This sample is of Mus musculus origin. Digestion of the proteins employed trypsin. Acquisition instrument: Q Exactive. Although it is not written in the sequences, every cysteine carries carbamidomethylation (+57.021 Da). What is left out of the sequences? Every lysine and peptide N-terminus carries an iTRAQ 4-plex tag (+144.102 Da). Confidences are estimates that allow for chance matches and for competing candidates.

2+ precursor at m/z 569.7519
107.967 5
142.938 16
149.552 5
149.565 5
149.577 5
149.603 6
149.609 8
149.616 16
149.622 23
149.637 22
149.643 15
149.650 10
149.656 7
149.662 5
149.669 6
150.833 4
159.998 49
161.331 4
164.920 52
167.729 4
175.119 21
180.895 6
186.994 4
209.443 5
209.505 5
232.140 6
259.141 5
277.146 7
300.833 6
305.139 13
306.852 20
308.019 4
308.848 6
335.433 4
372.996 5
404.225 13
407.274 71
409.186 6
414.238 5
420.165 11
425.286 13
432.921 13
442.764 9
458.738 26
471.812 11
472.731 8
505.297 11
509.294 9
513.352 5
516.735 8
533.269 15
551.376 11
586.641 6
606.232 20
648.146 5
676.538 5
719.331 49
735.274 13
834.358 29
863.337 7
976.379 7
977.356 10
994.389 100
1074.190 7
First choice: CDGEEQTR
Probability correct: 99%
Formula: C40[13C]3H71N14[15N]O19S; Theoretical neutral mass: 1137.4842 Da; Intensity explained: 23%; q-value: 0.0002; Neutral mass: 1137.489 Da; Order not fixed by the main ion series: G3-E4
Ion assignments: {"y1": 175.119, "y2-NH3": 259.141, "a1": 277.146, "b1": 305.139, "y3": 404.225, "b2": 420.165, "y4": 533.269, "b4": 606.232, "y6": 719.331, "b5": 735.274, "y7": 834.358, "b6": 863.337}